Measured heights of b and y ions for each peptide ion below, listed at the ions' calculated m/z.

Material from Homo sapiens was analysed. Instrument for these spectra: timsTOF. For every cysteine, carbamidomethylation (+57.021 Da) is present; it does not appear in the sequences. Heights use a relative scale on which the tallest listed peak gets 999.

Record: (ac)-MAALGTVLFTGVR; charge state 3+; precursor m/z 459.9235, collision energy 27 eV
290.166 999 y5²⁺
396.242 479 y7²⁺
432.257 825 y4
567.338 375 y11²⁺
579.325 964 y5
686.354 69 b7
692.409 721 y6
791.477 354 y7
949.547 236 y9

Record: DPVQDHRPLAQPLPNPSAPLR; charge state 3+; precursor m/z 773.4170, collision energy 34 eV
426.240 641 y8²⁺
440.214 567 b4
531.309 626 y10²⁺
555.241 574 b5
629.320 999 b11²⁺
640.378 522 y6
677.847 559 b12²⁺
734.389 581 b13²⁺
851.473 380 y8
964.557 142 y9

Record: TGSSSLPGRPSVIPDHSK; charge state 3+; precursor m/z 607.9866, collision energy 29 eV
246.108 383 b3
333.140 348 b4
371.204 280 y3
490.264 288 y9²⁺
533.257 99 b6
563.796 616 b12²⁺
568.315 359 y10²⁺
583.283 79 y5
645.352 999 y12²⁺
687.331 253 b8
701.894 415 y13²⁺
745.410 328 y14²⁺
788.926 261 y15²⁺
832.442 213 y16²⁺
843.432 225 b9
860.952 261 y17²⁺
1135.622 83 y10
1289.696 83 y12

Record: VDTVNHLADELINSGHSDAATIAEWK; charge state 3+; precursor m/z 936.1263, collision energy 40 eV
333.192 611 y2
529.262 194 b5
533.272 537 y4
614.801 620 y11²⁺
666.321 83 b6
743.850 647 y14²⁺
747.404 185 y6
779.405 250 b7
850.442 305 b8
889.478 407 y8
965.469 111 b9
994.969 611 b19²⁺
1014.487 999 y19²⁺
1071.029 712 y20²⁺
1081.011 231 b21²⁺
1094.511 749 b10
1139.559 805 y21²⁺
1196.580 166 y22²⁺
1228.596 759 y11

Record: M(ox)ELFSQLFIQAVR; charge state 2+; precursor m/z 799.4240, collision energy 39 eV
274.187 773 y2
277.085 192 b2
345.224 835 y3
390.169 841 b3
473.283 171 y4
537.238 719 b4
586.367 999 y5
624.270 144 b5
733.436 725 y6
846.520 157 y7
865.412 185 b7
974.578 219 y8
1012.481 322 b8
1061.610 363 y9
1208.679 438 y10

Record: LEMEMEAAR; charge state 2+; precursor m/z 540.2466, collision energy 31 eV
175.119 236 y1
317.193 213 y3
374.174 167 b3
446.236 262 y4
503.217 115 b4
577.276 999 y5
706.319 490 y6
837.359 495 y7
966.402 132 y8

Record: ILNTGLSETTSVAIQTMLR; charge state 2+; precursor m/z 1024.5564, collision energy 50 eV
227.175 999 b2
341.218 391 b3
419.243 811 y3
442.266 854 b4
499.287 442 b5
520.291 601 y4
612.372 442 b6
648.350 594 y5
761.434 376 y6
832.471 261 y7
1018.571 311 y9
1117.573 434 b11
1216.642 65 b12
1220.667 203 y11
1349.709 369 y12
1606.847 217 y15

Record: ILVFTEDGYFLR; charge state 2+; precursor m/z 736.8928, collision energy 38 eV
326.244 348 b3
435.271 917 y3
574.360 889 b5
655.356 706 y5
770.383 458 y6
899.426 999 y7
1000.473 321 y8
1147.542 422 y9
1359.694 229 y11

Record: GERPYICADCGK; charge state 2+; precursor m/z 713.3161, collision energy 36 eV
343.172 999 b3
716.373 819 b6
876.403 831 b7
1062.467 626 b9
1083.460 867 y9
1222.498 518 b10

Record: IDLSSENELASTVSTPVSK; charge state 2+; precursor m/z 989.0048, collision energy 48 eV
342.202 716 b3
430.266 716 y4
618.346 378 y6
645.309 648 b6
717.414 122 y7
818.462 837 y8
888.395 999 b8
905.494 338 y9
976.531 405 y10

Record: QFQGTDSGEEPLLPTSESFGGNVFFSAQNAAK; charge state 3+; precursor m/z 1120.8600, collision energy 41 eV
562.262 504 b5
602.326 999 y6
689.358 181 y7
836.426 676 y8
979.966 685 y19²⁺
983.495 190 y9
1036.508 514 y20²⁺
1079.428 999 b10
1600.749 181 b15

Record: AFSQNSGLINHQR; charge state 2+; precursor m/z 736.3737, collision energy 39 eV
303.178 310 y2
306.145 472 b3
434.203 204 b4
440.236 501 y3
548.246 242 b5
554.279 999 y4
635.278 434 b6
667.363 850 y5
692.300 276 b7
780.448 259 y6
805.384 238 b8
837.469 786 y7
924.501 268 y8
1038.544 370 y9
1166.603 149 y10
1253.635 272 y11

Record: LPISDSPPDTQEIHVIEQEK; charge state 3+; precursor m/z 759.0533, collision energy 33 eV
441.738 999 y7²⁺
646.341 922 y5
745.409 413 y6
875.436 845 y15²⁺
882.468 211 y7
922.452 855 b9
932.950 749 y16²⁺
976.466 596 y17²⁺
1023.499 183 b10
1033.008 692 y18²⁺
1065.023 423 b19²⁺

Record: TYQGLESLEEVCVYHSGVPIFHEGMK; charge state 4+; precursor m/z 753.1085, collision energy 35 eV
278.153 488 y2
393.177 236 b3
450.198 735 b4
464.217 208 y4
479.744 999 y8²⁺
563.282 477 b5
601.276 101 y5
692.325 51 b6
748.345 270 y6
751.366 354 y13²⁺
779.357 342 b7
861.429 79 y7
880.916 517 y15²⁺
892.441 84 b8
930.450 298 y16²⁺
958.482 337 y8
994.971 539 y17²⁺
1021.484 62 b9
1026.473 67 b18²⁺
1059.493 292 y18²⁺
1159.551 471 y20²⁺
1201.603 146 y11
1224.072 185 y21²⁺
1600.794 112 y14